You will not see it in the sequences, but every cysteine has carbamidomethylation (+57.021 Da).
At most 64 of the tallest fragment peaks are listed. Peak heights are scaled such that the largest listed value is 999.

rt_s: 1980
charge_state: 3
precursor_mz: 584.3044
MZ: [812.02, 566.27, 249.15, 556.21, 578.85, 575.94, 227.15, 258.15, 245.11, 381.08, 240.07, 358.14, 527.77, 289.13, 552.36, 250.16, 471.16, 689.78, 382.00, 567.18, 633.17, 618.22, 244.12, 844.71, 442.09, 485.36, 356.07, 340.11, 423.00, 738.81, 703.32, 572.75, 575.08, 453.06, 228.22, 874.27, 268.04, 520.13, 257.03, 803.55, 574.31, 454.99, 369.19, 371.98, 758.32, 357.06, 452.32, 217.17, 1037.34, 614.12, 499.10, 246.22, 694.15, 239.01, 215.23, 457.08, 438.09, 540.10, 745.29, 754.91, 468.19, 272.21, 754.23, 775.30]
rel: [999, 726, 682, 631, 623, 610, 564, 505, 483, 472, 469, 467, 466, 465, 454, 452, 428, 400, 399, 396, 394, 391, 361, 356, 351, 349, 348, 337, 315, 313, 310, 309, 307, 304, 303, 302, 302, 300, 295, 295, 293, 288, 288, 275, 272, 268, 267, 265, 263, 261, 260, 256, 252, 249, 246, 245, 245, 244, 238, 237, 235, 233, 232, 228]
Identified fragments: y5 (575.94) | y12^2+ (689.78) | y13^2+ (754.23) | y14^2+ (812.02) | b2 (244.12) | b8^2+ (453.06) | b12^2+ (703.32) | b13^2+ (738.81) | y2-H2O (257.03) | y13-H2O^2+ (745.29) | b4-H2O (468.19) | b12-H2O^2+ (694.15) | b5 or y11^2+ (633.17)
Best candidate: KDELFASLRDETAQK
How sure: near certain
PTMs: none
Chemical formula: C75H123N21O27
Theoretical neutral mass: 1749.8897 Da
Precursor mass error: +0.9 ppm
Matched intensity: 21%
Backbone bonds with an ion: 7 of 14
Protein's organism: Bacillus subtilis

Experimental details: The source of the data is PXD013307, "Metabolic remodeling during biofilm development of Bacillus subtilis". The specimen is from Bacillus subtilis subsp. subtilis NCIB 3610 = ATCC 6051 = DSM 10. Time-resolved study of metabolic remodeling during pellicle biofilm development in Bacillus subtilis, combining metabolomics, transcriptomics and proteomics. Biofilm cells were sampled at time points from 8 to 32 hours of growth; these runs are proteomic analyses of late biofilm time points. The sample: strain: NCIB 3610; material: pellicle biofilm cells; time: 28 h. The protein sample was treated with trypsin for digestion. Fragmentation was carried out by HCD. MS2 resolution: low (0.5 m/z tolerance).